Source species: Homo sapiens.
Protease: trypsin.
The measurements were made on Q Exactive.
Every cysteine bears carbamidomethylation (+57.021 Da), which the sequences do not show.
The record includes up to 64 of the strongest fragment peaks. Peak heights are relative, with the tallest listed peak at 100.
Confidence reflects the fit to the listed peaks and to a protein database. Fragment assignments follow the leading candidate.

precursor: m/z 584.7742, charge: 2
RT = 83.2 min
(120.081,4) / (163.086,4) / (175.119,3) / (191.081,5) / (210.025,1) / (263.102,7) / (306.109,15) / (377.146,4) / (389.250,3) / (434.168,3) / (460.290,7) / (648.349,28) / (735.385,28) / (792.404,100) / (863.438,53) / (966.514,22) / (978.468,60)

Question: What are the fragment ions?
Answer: 175.119 y1, 389.250 y3, 460.290 y4, 648.349 y6, 735.385 y7, 792.404 y8, 863.438 y9, 978.468 y10, 191.081 b1, 306.109 b2, 377.146 b3, 434.168 b4, 163.086 a1, 120.081 imm F

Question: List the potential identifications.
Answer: [+43.0058]-FDAGSGMATIR, probability 0.85 or other, probability 0.15

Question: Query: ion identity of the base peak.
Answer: The identity of the m/z 792.404 peak is y8: the last 8 residues (GSGMATIR), charge 1+.